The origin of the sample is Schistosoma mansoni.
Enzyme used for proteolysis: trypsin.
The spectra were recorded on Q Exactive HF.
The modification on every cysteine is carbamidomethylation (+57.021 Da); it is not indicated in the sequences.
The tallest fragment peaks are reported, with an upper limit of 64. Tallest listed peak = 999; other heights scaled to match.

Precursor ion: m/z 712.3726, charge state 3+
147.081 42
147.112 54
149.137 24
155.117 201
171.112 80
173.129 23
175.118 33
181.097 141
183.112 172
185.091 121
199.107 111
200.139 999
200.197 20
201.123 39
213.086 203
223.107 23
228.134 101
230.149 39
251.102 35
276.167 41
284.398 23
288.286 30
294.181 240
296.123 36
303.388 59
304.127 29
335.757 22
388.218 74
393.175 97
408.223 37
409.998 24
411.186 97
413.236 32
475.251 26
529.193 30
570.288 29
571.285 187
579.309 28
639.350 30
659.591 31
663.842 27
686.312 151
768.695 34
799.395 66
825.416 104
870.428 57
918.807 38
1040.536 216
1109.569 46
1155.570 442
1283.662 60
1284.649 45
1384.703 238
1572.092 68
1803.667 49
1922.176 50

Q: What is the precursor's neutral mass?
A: Result 2134.096 Da; calc: (m/z − 1.00728) × 3.

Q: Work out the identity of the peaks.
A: 147.112 y1 +K | 294.181 y2 +F | 408.223 y3 +N | 571.285 y4 +Y | 686.312 y5 +D | 799.395 y6 +I | 870.428 y7 +A | 1040.536 y9 +GL | 1155.570 y10 +N[+0.9840] | 1283.662 y11 +K | 1384.703 y12 +T | 228.134 b2 +NI | 276.167 y2-H2O | 200.139 a2 | 171.112 internal-GL | 181.097 internal-PT-H2O | 185.091 internal-PD-CO | 199.107 internal-PT | 213.086 internal-PD | 230.149 internal-TK | 411.186 internal-PDPT | 413.236 internal-PTIT

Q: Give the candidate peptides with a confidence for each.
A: NIPDPTITKN[+0.9840]GLAIDYNFK
Chance of being right: 0.98

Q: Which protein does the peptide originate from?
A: 200-kDa GPI-anchored surface glycoprotein (A0A3Q0KCT5), residues 928 to 946; number of other genes with the same peptide: 1.

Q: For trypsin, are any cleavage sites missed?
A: 1, after K9.